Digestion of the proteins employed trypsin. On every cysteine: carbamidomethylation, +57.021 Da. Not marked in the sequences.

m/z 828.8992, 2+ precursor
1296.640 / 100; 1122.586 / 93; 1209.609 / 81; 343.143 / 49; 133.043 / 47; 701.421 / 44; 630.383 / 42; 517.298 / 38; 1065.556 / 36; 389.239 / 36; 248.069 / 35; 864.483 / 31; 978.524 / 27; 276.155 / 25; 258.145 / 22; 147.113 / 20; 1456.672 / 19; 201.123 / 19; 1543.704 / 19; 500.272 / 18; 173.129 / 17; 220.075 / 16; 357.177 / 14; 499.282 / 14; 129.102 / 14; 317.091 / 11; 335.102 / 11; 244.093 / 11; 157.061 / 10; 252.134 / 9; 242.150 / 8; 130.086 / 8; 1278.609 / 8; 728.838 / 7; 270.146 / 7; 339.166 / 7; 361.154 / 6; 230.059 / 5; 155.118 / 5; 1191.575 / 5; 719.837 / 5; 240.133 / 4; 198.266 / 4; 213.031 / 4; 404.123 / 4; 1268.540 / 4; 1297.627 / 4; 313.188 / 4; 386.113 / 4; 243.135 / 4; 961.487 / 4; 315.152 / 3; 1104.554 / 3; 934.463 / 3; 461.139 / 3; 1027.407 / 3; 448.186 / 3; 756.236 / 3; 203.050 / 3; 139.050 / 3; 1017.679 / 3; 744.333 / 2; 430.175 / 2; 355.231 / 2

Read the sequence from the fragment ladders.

At charge 2+, a precursor m/z of 828.8992 gives a neutral mass of 1655.784 Da.

y ions: C-terminus first, starting mass water plus a proton (19.018):
y1 147.113: +128.095 = K
y2 276.155: +129.042 = E
y3 389.239: +113.084 = L/I
y4 517.298: +128.059 = Q
y5 630.383: +113.085 = L/I
y6 701.421: +71.038 = A
y7 864.483: +163.062 = Y
y8 978.524: +114.041 = N
y9 1065.556: +87.032 = S
y10 1122.586: +57.030 = G
y11 1209.609: +87.023 = S
y12 1296.640: +87.031 = S
y13 1456.672: +160.032 = C(+57.02)
y14 1543.704: +87.032 = S
The gap from the last y ion to the whole peptide (MH+) is 113.09, which corresponds to L/I

Beginning at a proton (1.007), read the b ions from the N-terminus:
b2 201.123: +200.116 = a mass that would fit L/I + S, or T + V
b3 361.154: +160.031 = C(+57.02)
b4 448.186: +87.032 = S
b 1027.407: +579.221 = residues left unassigned

Result: ISCSSGSNYALQIEK, 1655.782 Da (calculated). These steps cannot tell L from I.

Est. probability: 99%
Matched peaks: 1296.64 -> y12; 1122.59 -> y10; 1209.61 -> y11; 343.14 -> b3-H2O; 133.04 -> immonium C(cam); 701.42 -> y6; 630.38 -> y5; 517.30 -> y4; 1065.56 -> y9; 389.24 -> y3; 248.07 -> SC internal; 864.48 -> y7; 978.52 -> y8; 276.16 -> y2; 258.15 -> y2-H2O; 147.11 -> y1; 1456.67 -> y13; 201.12 -> b2; 1543.70 -> y14; 500.27 -> y4-NH3; 173.13 -> a2; 220.08 -> SC-CO internal; 499.28 -> y4-H2O; 129.10 -> y1-H2O; 317.09 -> SCS-H2O internal; 335.10 -> SCS internal; 242.15 -> LQ internal; 130.09 -> y1-NH3; 728.84 -> y13^2; 361.15 -> b3; 230.06 -> SC-H2O internal; 719.84 -> y13-H2O^2; 313.19 -> ALQ internal; 243.14 -> IE internal; 1027.41 -> b10; 448.19 -> b4; 430.18 -> b4-H2O; 355.23 -> LQI internal